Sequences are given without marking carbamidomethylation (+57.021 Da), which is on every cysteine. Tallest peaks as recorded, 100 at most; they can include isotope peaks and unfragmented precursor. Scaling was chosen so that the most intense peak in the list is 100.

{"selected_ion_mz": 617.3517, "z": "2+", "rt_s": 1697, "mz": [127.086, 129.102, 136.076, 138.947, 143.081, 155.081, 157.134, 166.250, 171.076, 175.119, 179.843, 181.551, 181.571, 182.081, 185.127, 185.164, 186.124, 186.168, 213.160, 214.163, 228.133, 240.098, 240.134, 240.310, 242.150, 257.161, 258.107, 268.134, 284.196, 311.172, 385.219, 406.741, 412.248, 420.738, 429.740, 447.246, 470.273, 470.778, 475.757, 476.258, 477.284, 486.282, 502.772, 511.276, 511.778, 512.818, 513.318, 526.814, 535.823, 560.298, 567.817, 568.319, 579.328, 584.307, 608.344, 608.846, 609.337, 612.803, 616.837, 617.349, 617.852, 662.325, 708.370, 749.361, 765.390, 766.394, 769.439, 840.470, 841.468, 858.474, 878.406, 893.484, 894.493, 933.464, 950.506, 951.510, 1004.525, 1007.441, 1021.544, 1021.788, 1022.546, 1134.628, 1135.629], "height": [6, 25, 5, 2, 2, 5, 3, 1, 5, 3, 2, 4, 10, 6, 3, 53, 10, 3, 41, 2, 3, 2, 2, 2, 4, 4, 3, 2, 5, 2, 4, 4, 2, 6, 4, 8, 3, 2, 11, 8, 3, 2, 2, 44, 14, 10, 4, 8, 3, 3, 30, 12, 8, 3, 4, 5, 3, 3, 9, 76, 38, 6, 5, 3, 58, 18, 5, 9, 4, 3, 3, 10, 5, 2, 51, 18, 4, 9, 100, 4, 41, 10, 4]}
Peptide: VLAGKGERQLY
P(correct): 99%
Next best: -
Calculated mass: 1232.6877 Da
Precursor mass error: +0.9 ppm
Cleavages seen: 9 of 10
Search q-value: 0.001
Protein match: Coronin-7 (CORO7, P57737)
Protein's organism: Homo sapiens
Neutral mass: 1232.689 Da
Fragment ions: y9 = 1021.544 | prec++ = 617.349 | y6 = 765.390 | a2 = 185.164 | y8 = 950.506 | y9++ = 511.276 | b2 = 213.160 | y9 isotope = 1022.546 | prec++ isotope = 617.852 | y10++ = 567.817 | y6 isotope = 766.394 | y8 isotope = 951.510 | y9++ isotope = 511.778 | y10++ isotope = 568.319 | y8++ = 475.757 | y10 = 1134.628 | y7 = 893.484 | int(GK) = 186.124 | y4 = 579.328 | b10++ = 526.814 | y7++ = 447.246 | y8++ isotope = 476.258 | y1 = 182.081 | prec-H2O++ isotope = 608.846 | y7 isotope = 894.493 | y5 = 708.370 | b3 = 284.196 | immonium Y = 136.076 | prec-H2O++ = 608.344 | int(QL) = 242.150 | y9-NH3 = 1004.525 | y10 isotope = 1135.629 | int(AGK) = 257.161 | b9++ = 470.273 | int(LA-CO) = 157.134 | int(LA) = 185.127 | a2 isotope = 186.168 | b9++ isotope = 470.778 | b2 isotope = 214.163
Probable second peptide in the scan: VQEESPEGGRF, charge 2, m/z 617.79; its peaks: b2 = 228.133 | y6 = 662.325 | y7 = 749.361 | y8 = 878.406 | y9 = 1007.441

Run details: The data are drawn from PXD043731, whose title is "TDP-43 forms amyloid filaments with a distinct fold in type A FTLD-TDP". Species sampled: Homo sapiens. Peptides were generated by digestion with chymotrypsin. The peptide ions were fragmented by HCD; the mass spectrometer was Orbitrap Eclipse.